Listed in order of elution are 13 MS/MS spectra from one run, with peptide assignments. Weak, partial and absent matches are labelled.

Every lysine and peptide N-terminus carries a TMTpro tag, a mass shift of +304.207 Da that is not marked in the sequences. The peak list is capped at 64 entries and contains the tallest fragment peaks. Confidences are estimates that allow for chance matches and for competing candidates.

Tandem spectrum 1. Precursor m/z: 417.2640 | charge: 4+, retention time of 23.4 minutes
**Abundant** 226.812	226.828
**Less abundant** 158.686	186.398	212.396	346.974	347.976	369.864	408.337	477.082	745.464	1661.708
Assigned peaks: no ion series assigned
Likeliest peptide: no peptide assigned

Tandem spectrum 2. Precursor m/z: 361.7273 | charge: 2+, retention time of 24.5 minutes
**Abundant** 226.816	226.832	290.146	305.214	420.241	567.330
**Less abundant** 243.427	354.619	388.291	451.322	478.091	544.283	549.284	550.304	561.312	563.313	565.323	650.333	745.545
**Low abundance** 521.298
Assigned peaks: no ion series assigned
Likeliest peptide: no reliable match

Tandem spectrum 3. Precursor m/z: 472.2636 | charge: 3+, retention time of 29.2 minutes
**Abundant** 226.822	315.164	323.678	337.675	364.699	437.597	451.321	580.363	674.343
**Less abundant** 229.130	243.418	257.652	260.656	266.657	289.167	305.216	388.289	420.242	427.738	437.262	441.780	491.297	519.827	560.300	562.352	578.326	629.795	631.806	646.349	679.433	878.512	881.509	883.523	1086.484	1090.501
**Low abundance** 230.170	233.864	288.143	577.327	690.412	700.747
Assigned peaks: no ion series assigned
Likeliest peptide: unassigned

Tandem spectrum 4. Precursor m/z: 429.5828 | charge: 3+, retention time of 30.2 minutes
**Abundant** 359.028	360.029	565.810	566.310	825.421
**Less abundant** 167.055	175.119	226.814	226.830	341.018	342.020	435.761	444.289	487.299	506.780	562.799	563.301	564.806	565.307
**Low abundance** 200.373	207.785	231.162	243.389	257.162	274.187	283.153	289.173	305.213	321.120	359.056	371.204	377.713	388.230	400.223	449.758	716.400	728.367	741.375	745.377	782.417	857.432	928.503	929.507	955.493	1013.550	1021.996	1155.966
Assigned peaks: no ion series assigned
Likeliest peptide: no reliable match

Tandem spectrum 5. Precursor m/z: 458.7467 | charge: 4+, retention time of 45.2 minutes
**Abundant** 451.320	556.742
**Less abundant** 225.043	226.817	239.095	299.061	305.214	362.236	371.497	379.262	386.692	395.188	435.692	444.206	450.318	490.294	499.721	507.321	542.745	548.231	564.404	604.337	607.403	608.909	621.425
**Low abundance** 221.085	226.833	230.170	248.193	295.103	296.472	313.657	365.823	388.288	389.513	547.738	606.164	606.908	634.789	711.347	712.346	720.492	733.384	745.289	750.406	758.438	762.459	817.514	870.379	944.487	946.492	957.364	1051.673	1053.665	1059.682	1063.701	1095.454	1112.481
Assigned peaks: no ion series assigned
Likeliest peptide: unknown

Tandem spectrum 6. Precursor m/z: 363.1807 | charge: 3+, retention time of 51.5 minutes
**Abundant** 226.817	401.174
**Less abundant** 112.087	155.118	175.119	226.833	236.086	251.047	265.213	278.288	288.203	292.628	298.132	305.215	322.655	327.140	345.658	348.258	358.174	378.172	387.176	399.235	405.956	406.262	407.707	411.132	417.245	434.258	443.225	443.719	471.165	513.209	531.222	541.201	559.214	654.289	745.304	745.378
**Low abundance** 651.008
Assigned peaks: no ion series assigned
Likeliest peptide: no peptide assigned

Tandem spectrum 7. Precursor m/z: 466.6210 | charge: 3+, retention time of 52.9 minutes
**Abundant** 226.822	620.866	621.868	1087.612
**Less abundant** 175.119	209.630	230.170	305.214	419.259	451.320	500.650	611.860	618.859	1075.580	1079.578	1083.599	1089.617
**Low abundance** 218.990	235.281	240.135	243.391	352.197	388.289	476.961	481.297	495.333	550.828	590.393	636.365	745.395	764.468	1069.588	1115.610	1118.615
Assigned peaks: no ion series assigned
Likeliest peptide: none found

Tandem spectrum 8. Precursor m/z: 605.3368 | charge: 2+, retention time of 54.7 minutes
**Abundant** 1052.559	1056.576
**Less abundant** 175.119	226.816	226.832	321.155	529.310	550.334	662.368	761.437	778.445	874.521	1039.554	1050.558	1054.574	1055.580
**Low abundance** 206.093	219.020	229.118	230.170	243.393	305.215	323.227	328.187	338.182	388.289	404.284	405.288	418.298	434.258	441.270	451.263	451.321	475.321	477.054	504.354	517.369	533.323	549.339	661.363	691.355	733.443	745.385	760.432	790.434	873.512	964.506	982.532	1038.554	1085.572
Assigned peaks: no ion series assigned
Likeliest peptide: no peptide assigned

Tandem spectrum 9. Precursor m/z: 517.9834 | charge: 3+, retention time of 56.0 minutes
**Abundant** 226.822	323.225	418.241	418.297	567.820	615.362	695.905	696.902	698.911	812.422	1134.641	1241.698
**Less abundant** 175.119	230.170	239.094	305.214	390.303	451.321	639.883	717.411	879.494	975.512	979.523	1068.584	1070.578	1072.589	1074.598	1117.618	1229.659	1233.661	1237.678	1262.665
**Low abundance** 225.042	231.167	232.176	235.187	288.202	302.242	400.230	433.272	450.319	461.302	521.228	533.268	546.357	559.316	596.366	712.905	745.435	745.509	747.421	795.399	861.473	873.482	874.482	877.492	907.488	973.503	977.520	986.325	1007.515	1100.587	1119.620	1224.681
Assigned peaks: no ion series assigned
Likeliest peptide: unidentified

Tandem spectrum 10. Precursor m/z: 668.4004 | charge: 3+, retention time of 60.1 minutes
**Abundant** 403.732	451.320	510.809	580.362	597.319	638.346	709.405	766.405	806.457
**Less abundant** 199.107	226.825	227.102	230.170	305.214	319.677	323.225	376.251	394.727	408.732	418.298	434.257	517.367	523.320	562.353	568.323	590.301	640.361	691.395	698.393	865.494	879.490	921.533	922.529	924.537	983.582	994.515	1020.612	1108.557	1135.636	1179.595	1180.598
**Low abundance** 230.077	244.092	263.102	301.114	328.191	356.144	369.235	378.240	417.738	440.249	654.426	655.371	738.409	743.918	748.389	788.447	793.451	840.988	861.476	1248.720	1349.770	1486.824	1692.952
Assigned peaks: no ion series assigned
Likeliest peptide: not identified

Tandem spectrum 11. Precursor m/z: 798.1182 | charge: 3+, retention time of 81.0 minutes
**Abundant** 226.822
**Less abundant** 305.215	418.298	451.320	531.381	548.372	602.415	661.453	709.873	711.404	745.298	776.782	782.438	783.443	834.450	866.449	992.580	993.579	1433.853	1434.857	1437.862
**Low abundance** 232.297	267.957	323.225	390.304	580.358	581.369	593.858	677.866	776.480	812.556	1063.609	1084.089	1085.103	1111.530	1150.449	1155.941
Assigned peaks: no ion series assigned
Likeliest peptide: unidentified

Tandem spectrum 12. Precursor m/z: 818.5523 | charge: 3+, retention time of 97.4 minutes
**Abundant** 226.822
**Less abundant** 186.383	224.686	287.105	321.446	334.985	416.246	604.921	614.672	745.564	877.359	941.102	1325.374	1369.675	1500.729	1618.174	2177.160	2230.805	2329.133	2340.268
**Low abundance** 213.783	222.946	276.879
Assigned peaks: no ion series assigned
Likeliest peptide: not identified

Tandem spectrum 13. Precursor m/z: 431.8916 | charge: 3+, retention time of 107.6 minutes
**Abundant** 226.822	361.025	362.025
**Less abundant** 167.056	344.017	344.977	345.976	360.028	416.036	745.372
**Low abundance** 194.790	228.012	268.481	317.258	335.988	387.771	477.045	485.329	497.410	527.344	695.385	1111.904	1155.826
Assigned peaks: no ion series assigned
Likeliest peptide: no confident match

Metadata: The sample under study is from Bdellovibrio bacteriovorus HD100. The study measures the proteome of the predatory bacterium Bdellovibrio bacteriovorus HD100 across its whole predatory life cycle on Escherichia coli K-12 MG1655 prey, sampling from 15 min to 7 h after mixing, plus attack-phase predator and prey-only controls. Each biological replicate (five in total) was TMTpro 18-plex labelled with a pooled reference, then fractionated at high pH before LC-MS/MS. Sample details: strain: HD100 and K-12 MG1655; material: cell pellet; genotype: wild type; medium: Ca/HEPES buffer. Proteins were digested with trypsin. MS instrument: Orbitrap Fusion Lumos.